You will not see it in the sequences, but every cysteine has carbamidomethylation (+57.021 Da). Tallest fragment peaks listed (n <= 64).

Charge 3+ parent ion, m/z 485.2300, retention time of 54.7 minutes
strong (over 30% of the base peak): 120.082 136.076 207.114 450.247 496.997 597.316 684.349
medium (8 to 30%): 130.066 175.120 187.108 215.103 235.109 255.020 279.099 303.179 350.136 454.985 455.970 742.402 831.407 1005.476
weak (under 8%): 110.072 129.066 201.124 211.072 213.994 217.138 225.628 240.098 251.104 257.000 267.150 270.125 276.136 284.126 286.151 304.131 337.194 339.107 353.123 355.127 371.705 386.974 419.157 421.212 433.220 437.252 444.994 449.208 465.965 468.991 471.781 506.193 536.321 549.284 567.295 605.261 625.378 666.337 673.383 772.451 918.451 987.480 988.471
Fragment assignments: 120.082 [immonium F], 136.076 [immonium Y], 175.120 [y(1)], 187.108 [int(VS)], 207.114 [a(2)], 215.103 [int(DV)], 225.628 [y(3)^2], 235.109 [b(2)], 251.104 [int(YD-CO)], 276.136 [int(FQ)], 279.099 [int(YD)], 286.151 [y(2)-NH3], 303.179 [y(2)], 350.136 [b(3)], 421.212 [a(4)], 433.220 [y(3)-NH3], 449.208 [b(4)], 450.247 [y(3)], 597.316 [y(4)], 605.261 [b(6)-H2O], 666.337 [y(5)-H2O], 684.349 [y(5)], 918.451 [y(7)], 987.480 [y(8)-H2O], 1005.476 [y(8)]
What it could be:
#1 AYDVSSFSFFQR [0.99]
PTMs: none | Chemical formula: C68H92N16O20 | Theoretical neutral mass: 1452.6674 Da | Precursor mass error: +0.5 ppm | Bond coverage: 9 of 11 | Protein: Synaptobrevin homolog YKT6 (YKT6, O15498) | Observed mass: 1452.668 Da

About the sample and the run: Taxon: Homo sapiens. Ions fragmented via HCD.